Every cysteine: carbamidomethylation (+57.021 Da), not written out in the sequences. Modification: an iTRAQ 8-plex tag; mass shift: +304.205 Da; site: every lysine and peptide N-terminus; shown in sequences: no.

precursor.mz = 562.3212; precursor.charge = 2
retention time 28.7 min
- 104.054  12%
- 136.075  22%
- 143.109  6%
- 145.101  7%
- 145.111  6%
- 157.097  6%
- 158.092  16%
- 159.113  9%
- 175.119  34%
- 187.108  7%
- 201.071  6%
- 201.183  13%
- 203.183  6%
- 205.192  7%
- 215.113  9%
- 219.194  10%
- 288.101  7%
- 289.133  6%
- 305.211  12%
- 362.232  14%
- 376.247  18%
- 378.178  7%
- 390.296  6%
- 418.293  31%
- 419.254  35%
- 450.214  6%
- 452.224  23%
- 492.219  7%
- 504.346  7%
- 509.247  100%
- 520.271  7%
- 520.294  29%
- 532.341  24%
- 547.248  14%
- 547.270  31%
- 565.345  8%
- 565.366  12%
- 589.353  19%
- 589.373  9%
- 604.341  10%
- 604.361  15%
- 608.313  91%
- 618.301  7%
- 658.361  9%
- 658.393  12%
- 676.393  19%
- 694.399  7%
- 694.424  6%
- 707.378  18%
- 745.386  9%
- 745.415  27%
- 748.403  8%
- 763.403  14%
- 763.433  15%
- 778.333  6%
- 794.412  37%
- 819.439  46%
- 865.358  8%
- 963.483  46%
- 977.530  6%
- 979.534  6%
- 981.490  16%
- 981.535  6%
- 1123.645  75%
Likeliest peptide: ALDLTMR
Match confidence: 85%
Not ruled out: something unlisted - 15%
Chemical formula: C41[13C]7H86N13[15N]O14S
Monoisotopic mass: 1122.6374 Da
Explained intensity: 20%
Bonds covered: 3 of 6
Protein match: Cytochrome b-c1 complex subunit 7 (UQCRB, A0ABI7YQP3)
Taxon: Felis catus
Neutral mass: 1122.628 Da
Residues the ladder does not order: L2-D3, L4-M6
Annotation:
- 104.054  12% immonium M
- 136.075  22% n/a
- 143.109  6% n/a
- 145.101  7% n/a
- 145.111  6% n/a
- 157.097  6% n/a
- 158.092  16% y1-NH3
- 159.113  9% n/a
- 175.119  34% y1
- 187.108  7% n/a
- 201.071  6% n/a
- 201.183  13% n/a
- 203.183  6% n/a
- 205.192  7% n/a
- 215.113  9% n/a
- 219.194  10% n/a
- 288.101  7% n/a
- 289.133  6% y2-NH3
- 305.211  12% whole tag
- 362.232  14% n/a
- 376.247  18% b1
- 378.178  7% n/a
- 390.296  6% n/a
- 418.293  31% n/a
- 419.254  35% n/a
- 450.214  6% n/a
- 452.224  23% n/a
- 492.219  7% n/a
- 504.346  7% n/a
- 509.247  100% n/a
- 520.271  7% n/a
- 520.294  29% y4
- 532.341  24% n/a
- 547.248  14% n/a
- 547.270  31% n/a
- 565.345  8% n/a
- 565.366  12% n/a
- 589.353  19% n/a
- 589.373  9% n/a
- 604.341  10% n/a
- 604.361  15% b3
- 608.313  91% n/a
- 618.301  7% n/a
- 658.361  9% n/a
- 658.393  12% n/a
- 676.393  19% n/a
- 694.399  7% n/a
- 694.424  6% n/a
- 707.378  18% n/a
- 745.386  9% n/a
- 745.415  27% n/a
- 748.403  8% y6
- 763.403  14% n/a
- 763.433  15% n/a
- 778.333  6% n/a
- 794.412  37% n/a
- 819.439  46% n/a
- 865.358  8% n/a
- 963.483  46% n/a
- 977.530  6% n/a
- 979.534  6% n/a
- 981.490  16% n/a
- 981.535  6% n/a
- 1123.645  75% parent
Further peaks fit a co-eluting peptide: IFEQSCAPGSMR/3 at m/z 562.94, with y4 450.214, y5 547.270, b2 565.366, y6 618.301, y7 778.333

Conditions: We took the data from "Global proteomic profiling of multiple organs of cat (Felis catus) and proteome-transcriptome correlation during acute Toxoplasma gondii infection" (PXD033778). Source organism: Felis catus. Recorded for this sample: time: 7 days post-infection. For digestion, trypsin was used. Instrument of acquisition: TripleTOF 5600.